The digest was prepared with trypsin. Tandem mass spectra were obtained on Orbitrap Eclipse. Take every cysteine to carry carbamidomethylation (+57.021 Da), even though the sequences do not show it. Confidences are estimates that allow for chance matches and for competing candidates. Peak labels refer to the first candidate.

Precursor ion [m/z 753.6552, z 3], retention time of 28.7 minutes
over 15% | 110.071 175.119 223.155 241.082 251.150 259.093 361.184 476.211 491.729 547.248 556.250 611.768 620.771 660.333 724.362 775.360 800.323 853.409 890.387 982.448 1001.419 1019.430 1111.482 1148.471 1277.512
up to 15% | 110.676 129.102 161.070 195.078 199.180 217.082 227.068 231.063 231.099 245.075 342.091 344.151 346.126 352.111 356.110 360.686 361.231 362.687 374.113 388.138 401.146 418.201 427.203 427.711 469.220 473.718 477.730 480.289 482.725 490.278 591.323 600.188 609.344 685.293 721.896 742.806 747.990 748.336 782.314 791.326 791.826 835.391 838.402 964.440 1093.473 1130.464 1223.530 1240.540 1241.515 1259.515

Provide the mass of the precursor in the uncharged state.
Neutral mass = 3 × (m/z − 1.00728) = 2257.944 Da.

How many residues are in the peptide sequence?
It has 19 residues.

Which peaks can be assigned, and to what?
175.12 y1 +R, 361.18 y3 +GE, 476.21 y4 +D, 547.25 y5 +A, 660.33 y6 +L, 775.36 y7 +D, 890.39 y8 +D, 1019.43 y9 +E, 1148.47 y10 +E, 1277.51 y11 +E, 251.15 b2 +HL, 480.29 b4 +KT, 724.36 b6 +ED, 362.69 b6^2, 853.41 b7 +E, 427.20 b7^2, 982.45 b8 +E, 491.73 b8^2, 1111.48 b9 +E, 556.25 b9^2, 1240.54 b10 +E, 620.77 b10^2, 685.29 b11^2 +E, 742.81 b12^2 +D, 800.32 b13^2 +D, 1001.42 y9-H2O, 1130.46 y10-H2O, 1259.52 y11-H2O, 361.23 b3-H2O, 591.32 b5-H2O, 835.39 b7-H2O, 418.20 b7-H2O^2, 964.44 b8-H2O, 482.73 b8-H2O^2, 1093.47 b9-H2O, 611.77 b10-H2O^2, 223.16 a2, 217.08 internal ED-CO, 227.07 internal ED-H2O, 231.06 internal DD, 231.10 internal TE, 241.08 internal EE-H2O, 245.08 internal ED, 259.09 internal EE, 346.13 internal TED, 388.14 internal EEE, 110.07 imm H

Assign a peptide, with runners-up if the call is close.
HLKTEDEEEEEDDLADGER
Estimated confidence: secure
Also possible: none in contention

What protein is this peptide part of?
Splicing factor U2AF protein (TGME49_308920, A0A125YHH5), residues 459 to 477.